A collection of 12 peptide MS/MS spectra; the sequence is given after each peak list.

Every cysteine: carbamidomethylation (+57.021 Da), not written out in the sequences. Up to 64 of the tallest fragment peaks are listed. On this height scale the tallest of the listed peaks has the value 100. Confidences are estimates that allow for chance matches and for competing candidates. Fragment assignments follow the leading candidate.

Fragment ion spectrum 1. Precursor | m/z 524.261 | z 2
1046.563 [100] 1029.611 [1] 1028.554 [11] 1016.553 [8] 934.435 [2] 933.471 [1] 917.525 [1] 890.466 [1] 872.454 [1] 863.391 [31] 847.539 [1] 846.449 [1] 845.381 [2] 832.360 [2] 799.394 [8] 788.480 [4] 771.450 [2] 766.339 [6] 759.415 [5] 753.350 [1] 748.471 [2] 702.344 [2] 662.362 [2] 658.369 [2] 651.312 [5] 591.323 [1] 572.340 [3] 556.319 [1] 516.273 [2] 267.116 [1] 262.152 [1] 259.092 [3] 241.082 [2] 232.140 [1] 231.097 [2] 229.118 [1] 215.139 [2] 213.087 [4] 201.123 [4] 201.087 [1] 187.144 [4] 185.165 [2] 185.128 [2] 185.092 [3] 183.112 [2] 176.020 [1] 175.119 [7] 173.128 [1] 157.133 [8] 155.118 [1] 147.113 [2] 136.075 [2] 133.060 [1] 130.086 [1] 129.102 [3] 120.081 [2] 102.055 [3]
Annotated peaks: y1 (175.119), y5 (651.312), y6 (766.339), y7 (863.391), b2 (185.128), y6-64 (702.344), y7-64 (799.394), y7-18 (845.381), a2 (157.133), immonium E (102.055)
Candidates, best first: {"ALPDSEM[Oxidation]LR": "98%"}
Theoretical neutral mass: 1046.5066 Da
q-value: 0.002

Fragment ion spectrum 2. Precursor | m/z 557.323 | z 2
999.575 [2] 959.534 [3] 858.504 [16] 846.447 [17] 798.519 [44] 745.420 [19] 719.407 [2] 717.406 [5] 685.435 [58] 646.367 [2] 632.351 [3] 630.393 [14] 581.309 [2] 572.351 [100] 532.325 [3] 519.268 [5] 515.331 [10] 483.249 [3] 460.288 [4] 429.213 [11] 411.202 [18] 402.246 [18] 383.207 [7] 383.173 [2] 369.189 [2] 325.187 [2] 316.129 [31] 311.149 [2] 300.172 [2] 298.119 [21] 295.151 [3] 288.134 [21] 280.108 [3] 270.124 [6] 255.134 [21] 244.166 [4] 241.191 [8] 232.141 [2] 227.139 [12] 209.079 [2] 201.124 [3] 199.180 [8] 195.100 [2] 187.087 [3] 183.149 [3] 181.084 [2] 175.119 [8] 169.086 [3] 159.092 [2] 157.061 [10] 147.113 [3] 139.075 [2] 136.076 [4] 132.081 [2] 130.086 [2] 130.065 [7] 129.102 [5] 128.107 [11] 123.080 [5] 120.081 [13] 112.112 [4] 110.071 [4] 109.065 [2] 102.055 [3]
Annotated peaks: y1 (175.119), y2 (232.141), y4 (402.246), y5 (515.331), y6 (572.351), y7 (685.435), y8 (798.519), b2 (316.129), b3 (429.213), b2-18 (298.119), b3-18 (411.202), b5-18 (581.309), a1 (102.055), a2 (288.134), int(WL) (300.172), immonium W (159.092)
Candidates, best first: {"EWLIGLGLGR": "99%"}
Theoretical neutral mass: 1112.6342 Da
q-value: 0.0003

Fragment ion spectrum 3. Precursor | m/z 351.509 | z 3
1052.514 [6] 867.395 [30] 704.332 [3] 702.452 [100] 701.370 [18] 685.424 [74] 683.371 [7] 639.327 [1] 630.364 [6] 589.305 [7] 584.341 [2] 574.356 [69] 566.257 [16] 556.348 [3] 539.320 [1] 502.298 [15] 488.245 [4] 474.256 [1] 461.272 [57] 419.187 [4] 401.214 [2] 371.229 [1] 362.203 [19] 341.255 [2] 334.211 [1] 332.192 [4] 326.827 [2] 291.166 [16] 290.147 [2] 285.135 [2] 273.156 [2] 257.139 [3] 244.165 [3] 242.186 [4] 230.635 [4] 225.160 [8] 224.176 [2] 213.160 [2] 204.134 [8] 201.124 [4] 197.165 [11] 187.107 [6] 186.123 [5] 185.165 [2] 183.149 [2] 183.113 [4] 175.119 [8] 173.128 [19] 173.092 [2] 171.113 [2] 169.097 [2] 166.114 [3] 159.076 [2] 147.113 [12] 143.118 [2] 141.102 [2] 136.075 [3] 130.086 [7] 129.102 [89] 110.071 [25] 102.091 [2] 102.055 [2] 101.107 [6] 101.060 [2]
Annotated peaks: y1 (175.119), y2^2 (166.114), y3^2 (230.635), y4 (589.305), y5 (704.332), y6 (867.395), b2 (186.123), b2-17 (169.097), prec (1052.514), immonium K (101.107), immonium E (102.055), immonium Y (136.075)
Candidates, best first: {"GKYDEERR": "90%"}
Theoretical neutral mass: 1051.5047 Da
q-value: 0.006

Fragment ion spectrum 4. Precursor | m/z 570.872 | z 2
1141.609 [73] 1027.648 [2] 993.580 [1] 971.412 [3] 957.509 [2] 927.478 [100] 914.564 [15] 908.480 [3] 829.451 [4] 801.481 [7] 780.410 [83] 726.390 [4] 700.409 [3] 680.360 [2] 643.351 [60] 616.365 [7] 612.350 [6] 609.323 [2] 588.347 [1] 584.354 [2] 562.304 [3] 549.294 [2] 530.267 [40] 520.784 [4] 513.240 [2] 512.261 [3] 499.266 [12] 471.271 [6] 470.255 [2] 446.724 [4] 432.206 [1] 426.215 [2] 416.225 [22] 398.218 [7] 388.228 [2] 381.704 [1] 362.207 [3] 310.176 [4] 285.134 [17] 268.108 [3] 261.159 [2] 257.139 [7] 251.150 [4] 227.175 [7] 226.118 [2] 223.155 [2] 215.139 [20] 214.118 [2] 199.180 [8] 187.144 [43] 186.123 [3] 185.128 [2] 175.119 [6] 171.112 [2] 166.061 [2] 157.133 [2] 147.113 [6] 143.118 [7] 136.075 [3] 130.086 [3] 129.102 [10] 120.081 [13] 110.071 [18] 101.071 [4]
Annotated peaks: y1 (147.113), y6 (616.365), y8 (801.481), y9 (914.564), y10 (1027.648), b2 (227.175), y1-18 (129.102), y1-17 (130.086), a2 (199.180)
Candidates, best first: {"LLLGKPLATSK": "90%"}
Theoretical neutral mass: 1139.7278 Da
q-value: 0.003

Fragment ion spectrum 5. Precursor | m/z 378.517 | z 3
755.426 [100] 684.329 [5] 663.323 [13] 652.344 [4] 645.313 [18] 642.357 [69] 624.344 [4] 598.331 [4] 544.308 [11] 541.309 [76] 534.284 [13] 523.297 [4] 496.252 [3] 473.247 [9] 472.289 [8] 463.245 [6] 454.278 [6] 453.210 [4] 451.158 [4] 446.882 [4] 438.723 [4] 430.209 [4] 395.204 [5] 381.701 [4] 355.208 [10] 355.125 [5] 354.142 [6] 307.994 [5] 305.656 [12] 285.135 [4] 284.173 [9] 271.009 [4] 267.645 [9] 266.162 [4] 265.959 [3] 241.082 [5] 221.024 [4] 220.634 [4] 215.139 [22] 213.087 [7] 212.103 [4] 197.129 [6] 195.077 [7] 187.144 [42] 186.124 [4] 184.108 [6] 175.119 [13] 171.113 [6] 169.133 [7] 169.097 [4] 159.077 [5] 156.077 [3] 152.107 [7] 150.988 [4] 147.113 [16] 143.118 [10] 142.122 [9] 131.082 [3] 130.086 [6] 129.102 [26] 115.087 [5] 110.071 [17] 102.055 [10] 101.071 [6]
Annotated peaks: y1 (147.113), y3 (463.245), y4 (534.284), y4^2 (267.645), y5 (663.323), y6^2 (381.701), y7^2 (438.723), y1-18 (129.102), y1-17 (130.086), y5-18 (645.313), y7-17^2 (430.209), b2-17 (241.082), b3-18 (354.142), b3-17 (355.125), b4-18 (453.210), a1 (101.071), immonium E (102.055)
Candidates, best first: {"QENVEACRK": "99%"}
Theoretical neutral mass: 1132.5295 Da
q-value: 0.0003

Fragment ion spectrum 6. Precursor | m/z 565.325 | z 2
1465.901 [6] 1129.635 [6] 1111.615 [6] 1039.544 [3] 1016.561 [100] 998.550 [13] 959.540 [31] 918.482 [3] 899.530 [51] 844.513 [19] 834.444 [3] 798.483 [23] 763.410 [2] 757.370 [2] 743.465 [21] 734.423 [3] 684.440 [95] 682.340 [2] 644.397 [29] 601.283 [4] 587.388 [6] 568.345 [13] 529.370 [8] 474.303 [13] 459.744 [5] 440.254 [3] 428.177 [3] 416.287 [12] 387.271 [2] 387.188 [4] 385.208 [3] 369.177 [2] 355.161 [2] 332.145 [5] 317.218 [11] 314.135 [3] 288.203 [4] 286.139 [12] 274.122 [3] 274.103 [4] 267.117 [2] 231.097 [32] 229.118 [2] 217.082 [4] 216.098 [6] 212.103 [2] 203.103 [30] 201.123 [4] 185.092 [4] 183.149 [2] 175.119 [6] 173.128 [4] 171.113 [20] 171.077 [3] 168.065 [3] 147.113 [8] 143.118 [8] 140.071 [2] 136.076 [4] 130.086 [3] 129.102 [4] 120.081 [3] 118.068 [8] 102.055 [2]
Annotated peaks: y1 (147.113), y3 (317.218), y4 (416.287), y5 (529.370), y6 (644.397), y7 (743.465), y8 (844.513), y9 (959.540), y10 (1016.561), b2 (171.113), b3 (286.139), b4 (387.188), b6 (601.283), y1-18 (129.102), y1-17 (130.086), y10-18 (998.550), b4-18 (369.177), a2 (143.118), int(TV-28) (173.128), int(TV) (201.123), int(DT) (217.082), int(DI) (229.118), int(GDT) (274.103), int(DIVG) (385.208)
Candidates, best first: {"IGDTVDIVGLK": "99%"}
Theoretical neutral mass: 1128.6390 Da
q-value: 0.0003

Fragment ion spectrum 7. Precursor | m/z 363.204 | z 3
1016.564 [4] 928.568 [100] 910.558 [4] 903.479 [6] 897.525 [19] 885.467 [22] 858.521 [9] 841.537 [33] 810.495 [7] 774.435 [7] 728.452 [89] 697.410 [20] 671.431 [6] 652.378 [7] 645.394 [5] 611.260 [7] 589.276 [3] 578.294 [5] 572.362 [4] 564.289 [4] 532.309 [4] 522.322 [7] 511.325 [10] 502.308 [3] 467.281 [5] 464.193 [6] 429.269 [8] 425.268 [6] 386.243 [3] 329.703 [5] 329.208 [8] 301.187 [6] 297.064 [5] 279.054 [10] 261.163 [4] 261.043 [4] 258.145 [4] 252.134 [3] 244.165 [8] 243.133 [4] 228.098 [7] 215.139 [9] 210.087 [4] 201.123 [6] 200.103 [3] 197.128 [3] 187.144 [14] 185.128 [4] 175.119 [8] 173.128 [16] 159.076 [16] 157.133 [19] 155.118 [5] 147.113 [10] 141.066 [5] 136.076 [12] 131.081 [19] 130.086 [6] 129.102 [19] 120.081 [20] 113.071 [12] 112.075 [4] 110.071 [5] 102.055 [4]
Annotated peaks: y1 (147.113), y4 (532.309), y5 (645.394), y6 (774.435), y7 (903.479), y8 (1016.564), b2 (185.128), y1-18 (129.102), y1-17 (130.086), y3-17 (386.243), y4-17^2 (258.145), y7-18 (885.467), a2 (157.133), immonium E (102.055)
Candidates, best first: {"ALEELEQKK": "90%"}
Theoretical neutral mass: 1086.5921 Da
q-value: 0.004

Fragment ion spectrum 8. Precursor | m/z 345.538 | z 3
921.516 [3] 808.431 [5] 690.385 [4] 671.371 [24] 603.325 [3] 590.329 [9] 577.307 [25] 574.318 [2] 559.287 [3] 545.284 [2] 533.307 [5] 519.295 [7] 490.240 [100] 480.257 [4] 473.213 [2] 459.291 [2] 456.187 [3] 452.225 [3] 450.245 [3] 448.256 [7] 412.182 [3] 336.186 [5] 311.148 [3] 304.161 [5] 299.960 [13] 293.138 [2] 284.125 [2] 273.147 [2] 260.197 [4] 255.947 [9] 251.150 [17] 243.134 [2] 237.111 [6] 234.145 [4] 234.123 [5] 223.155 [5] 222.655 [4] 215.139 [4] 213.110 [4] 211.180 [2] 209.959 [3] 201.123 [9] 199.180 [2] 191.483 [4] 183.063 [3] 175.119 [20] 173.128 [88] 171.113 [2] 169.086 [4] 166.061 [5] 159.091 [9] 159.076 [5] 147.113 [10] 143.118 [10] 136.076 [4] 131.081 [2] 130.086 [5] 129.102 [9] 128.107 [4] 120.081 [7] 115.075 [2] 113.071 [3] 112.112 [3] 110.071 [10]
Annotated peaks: y1 (147.113), y2 (260.197), y4 (459.291), y5 (574.318), y6 (671.371), y6^2 (336.186), y7 (808.431), y8 (921.516), y1-18 (129.102), y1-17 (130.086), a2 (199.180), immonium H (110.071)
Candidates, best first: {"LLHPDAQLK": "90%"}
Theoretical neutral mass: 1033.5920 Da
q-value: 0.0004

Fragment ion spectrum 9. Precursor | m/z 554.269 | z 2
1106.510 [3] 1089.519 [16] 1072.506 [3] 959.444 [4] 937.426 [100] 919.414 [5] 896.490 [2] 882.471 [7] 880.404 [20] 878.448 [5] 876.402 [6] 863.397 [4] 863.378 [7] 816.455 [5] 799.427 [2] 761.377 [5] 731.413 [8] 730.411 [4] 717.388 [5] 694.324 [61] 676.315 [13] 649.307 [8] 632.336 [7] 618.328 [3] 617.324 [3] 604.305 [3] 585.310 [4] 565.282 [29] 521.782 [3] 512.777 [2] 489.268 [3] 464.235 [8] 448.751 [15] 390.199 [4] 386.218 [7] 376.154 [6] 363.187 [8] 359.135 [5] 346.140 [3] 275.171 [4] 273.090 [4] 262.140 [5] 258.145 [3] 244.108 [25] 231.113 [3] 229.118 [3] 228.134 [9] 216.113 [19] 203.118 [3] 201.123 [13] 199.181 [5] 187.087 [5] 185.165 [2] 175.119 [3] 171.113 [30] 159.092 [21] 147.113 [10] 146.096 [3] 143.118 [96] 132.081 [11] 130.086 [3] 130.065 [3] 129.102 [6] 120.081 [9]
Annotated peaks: y1 (147.113), y2 (262.140), y3 (363.187), y4 (464.235), y5 (565.282), y6 (694.324), y7 (880.404), y8 (937.426), b2 (171.113), b3 (228.134), y1-18 (129.102), y1-17 (130.086), y6-18 (676.315), y7-17 (863.378), y8-18 (919.414), a2 (143.118), int(GW-28) (216.113), int(GW) (244.108), immonium W (159.092)
Candidates, best first: {"GLGWETTTDK": "99%"}
Theoretical neutral mass: 1106.5244 Da
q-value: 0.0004

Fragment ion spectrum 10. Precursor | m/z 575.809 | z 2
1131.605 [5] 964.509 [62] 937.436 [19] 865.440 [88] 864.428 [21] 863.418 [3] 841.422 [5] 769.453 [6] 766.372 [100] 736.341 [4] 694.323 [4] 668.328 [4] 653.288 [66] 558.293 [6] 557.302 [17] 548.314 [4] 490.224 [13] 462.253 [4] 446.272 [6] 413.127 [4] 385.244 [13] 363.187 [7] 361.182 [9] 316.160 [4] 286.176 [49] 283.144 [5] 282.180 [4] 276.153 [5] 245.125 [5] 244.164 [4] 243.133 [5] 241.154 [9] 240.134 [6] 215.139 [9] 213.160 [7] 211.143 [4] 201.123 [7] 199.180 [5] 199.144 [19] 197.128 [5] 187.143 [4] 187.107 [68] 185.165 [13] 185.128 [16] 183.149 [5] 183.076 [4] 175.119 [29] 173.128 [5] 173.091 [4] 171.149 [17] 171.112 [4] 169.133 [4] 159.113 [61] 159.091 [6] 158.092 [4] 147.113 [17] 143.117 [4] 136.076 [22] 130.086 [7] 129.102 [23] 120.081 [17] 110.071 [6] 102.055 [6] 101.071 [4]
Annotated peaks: y1 (175.119), y3 (361.182), y4 (490.224), y5 (653.288), y6 (766.372), y7 (865.440), y8 (964.509), b2 (187.107), b3 (286.176), b4 (385.244), y1-17 (158.092), a2 (159.113), int(VV-28) (171.149), int(VL-28) (185.165), int(VV) (199.144), int(VL) (213.160), immonium E (102.055), immonium Y (136.076)
Candidates, best first: {"SVVVLYEGER": "99%"}
Theoretical neutral mass: 1149.6030 Da
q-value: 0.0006

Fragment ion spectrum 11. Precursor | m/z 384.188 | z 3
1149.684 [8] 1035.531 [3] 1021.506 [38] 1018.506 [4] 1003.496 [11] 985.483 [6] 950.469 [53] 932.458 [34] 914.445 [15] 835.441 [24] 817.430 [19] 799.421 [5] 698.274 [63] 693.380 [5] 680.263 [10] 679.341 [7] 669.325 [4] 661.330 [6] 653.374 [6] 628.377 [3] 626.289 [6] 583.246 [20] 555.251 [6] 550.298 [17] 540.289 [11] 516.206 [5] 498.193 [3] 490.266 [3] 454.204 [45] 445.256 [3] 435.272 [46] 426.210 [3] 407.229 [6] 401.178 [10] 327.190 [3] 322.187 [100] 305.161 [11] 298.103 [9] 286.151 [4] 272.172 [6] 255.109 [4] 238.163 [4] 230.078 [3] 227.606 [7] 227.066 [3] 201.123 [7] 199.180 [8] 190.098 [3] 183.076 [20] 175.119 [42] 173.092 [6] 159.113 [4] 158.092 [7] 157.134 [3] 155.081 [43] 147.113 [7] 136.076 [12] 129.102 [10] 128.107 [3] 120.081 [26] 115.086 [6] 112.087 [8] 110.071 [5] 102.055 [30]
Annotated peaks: y1 (175.119), y2 (322.187), y3 (435.272), y4 (550.298), y5 (679.341), y6 (835.441), y7 (950.469), y8 (1021.506), y1-17 (158.092), y2-17 (305.161), y5-18 (661.330), y6-18 (817.430), y7-18 (932.458), y8-18 (1003.496), b2-18 (183.076), b3-18 (298.103), b4-18 (454.204), b4-18^2 (227.606), b5-18 (583.246), b6-18 (698.274), a1 (102.055), a2 (173.092), int(RE) (286.151), int(DRE) (401.178), int(DRED) (516.206), immonium R-17 (112.087), immonium F (120.081)
Candidates, best first: {"EADREDLFR": "99%"}
Theoretical neutral mass: 1149.5415 Da
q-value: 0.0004

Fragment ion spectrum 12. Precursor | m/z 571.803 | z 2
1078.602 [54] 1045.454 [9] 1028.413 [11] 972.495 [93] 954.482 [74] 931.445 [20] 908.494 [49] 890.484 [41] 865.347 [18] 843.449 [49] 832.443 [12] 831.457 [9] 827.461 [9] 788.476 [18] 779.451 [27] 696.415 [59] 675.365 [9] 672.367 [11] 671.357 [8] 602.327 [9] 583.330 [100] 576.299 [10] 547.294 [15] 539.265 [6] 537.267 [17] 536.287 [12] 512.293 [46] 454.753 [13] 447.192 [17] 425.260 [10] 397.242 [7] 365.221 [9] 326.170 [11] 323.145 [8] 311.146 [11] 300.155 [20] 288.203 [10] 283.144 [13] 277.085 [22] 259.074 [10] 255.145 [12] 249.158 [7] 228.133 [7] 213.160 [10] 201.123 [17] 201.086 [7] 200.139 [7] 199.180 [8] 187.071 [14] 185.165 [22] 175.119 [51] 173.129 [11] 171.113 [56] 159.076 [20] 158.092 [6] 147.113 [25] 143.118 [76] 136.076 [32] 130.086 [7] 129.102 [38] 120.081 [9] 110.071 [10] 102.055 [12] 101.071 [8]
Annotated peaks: y1 (175.119), y2 (288.203), y3 (425.260), y4 (512.293), y5 (583.330), y6 (696.415), y7 (843.449), y8 (972.495), y9^2 (536.287), b2 (171.113), b3 (300.155), b4 (447.192), y1-17 (158.092), y7-64 (779.451), y8-64 (908.494), y8-18 (954.482), a2 (143.118), int(AS) (159.076), int(EM[Oxidation]-18) (259.074), int(EM[Oxidation]) (277.085), immonium E (102.055), immonium H (110.071)
Candidates, best first: {"AVEM[Oxidation]IASHLR": "99%"}
Theoretical neutral mass: 1141.5914 Da
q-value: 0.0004

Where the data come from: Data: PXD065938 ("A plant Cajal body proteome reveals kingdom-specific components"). Species sampled: Nicotiana benthamiana. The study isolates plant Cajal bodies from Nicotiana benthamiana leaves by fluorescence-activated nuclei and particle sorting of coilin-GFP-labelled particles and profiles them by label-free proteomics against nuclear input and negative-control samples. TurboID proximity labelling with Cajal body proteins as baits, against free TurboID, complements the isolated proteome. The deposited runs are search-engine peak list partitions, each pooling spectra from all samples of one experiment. Proteins were subjected to digestion with trypsin. The software merged each recognised isotope cluster into one peak at charge 1.